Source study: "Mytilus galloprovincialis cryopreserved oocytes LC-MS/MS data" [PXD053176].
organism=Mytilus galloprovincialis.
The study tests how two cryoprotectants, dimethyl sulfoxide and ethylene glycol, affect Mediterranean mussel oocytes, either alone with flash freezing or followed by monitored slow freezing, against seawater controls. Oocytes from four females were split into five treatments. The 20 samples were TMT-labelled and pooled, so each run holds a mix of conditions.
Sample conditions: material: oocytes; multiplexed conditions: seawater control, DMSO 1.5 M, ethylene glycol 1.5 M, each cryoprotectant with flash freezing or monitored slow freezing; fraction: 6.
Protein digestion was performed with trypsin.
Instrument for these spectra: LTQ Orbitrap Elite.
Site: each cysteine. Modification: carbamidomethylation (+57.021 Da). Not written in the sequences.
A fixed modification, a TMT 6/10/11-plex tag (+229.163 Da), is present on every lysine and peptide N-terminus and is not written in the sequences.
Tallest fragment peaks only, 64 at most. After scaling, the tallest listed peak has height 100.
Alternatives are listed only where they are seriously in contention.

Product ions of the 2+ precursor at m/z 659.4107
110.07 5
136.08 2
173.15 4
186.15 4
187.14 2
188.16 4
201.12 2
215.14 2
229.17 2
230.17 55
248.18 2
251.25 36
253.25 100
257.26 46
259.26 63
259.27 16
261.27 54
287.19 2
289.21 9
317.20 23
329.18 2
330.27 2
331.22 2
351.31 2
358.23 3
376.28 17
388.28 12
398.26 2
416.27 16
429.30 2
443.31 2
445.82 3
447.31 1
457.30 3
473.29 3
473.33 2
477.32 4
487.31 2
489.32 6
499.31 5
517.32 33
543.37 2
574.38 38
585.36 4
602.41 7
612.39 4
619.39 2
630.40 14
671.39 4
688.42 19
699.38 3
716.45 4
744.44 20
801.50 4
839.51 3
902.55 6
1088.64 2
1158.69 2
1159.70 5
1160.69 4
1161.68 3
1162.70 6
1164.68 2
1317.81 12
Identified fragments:
376.28  y1 +K
477.32  y2 +T
574.38  y3 +P
688.42  y4 +N
801.50  y5 +I
902.55  y6 +T
317.20  b1 +S
416.27  b2 +V
517.32  b3 +T
630.40  b4 +I
744.44  b5 +N
671.39  y4-17
398.26  b2-18
499.31  b3-18
612.39  b4-18
289.21  a1
388.28  a2
489.32  a3
602.41  a4
716.45  a5
1317.81  precursor
329.18  TIN internal
230.17  cleaved tag
Candidates, best first: {"SVTINPTK": "high, 99%"}
PTMs: only the fixed ones
Chemical formula: C53[13C]8H106N12[15N]2O17
Calculated mass: 1316.8069 Da
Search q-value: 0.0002
From protein: Structural maintenance of chromosome 4 (MGAL_10B012263, A0A8B6ED05)
Protein's organism: Mytilus galloprovincialis
Order taken from the database: none